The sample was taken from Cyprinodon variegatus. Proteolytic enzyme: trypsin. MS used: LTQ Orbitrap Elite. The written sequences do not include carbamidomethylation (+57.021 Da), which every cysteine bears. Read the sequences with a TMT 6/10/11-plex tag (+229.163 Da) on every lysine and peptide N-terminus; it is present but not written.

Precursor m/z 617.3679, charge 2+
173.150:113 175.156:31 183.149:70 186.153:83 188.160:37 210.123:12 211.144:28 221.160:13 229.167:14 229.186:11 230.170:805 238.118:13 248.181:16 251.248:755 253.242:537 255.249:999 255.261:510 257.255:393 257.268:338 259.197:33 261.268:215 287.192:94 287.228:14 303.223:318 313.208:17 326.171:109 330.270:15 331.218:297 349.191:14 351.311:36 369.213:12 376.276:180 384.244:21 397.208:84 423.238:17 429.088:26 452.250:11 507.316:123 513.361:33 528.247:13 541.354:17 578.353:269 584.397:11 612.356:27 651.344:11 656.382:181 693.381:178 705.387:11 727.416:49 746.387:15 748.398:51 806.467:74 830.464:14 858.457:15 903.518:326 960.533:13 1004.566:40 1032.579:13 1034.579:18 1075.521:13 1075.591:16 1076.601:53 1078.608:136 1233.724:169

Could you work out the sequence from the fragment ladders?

From precursor m/z 617.3679 and charge 2+, the neutral mass comes to 1232.721 Da.

The y-ion series, read from the C-terminus, with a start of 19.018 (water plus a proton):
y1 376.276: +357.258 = K(+229.16)
y2 507.316: +131.040 = M
y3 578.353: +71.037 = A
y4 693.381: +115.028 = D
y5 806.467: +113.086 = L/I
y6 903.518: +97.051 = P
Mass difference, last y ion to MH+: 330.21 = T with the terminal +229.16

b fragments, read from the N-terminus, starting with one proton (1.007):
b1 331.218: +330.211 = T with the terminal +229.16
b3 541.354: +210.136 = maybe L/I + P; order not shown
b4 656.382: +115.028 = D
b5 727.416: +71.034 = A
b6 858.457: +131.041 = M
Whole peptide (MH+, less water) minus the last b ion: 357.26 = K(+229.16)

Matched peptide: TPLDAMK. Calculated mass: 1232.720 Da. The steps do not tell L from I, so the letters chosen there are not shown by the ladders.

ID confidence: confident
Explained peaks: 376.276 is y1 +K, 507.316 is y2 +M, 578.353 is y3 +A, 693.381 is y4 +D, 806.467 is y5 +L, 903.518 is y6 +P, 331.218 is b1 +T, 541.354 is b3 +PL, 656.382 is b4 +D, 727.416 is b5 +A, 858.457 is b6 +M, 303.223 is a1, 513.361 is a3, 830.464 is a6, 1233.724 is precursor, 326.171 is internal PLD, 397.208 is internal PLDA, 528.247 is internal PLDAM, 230.170 is intact tag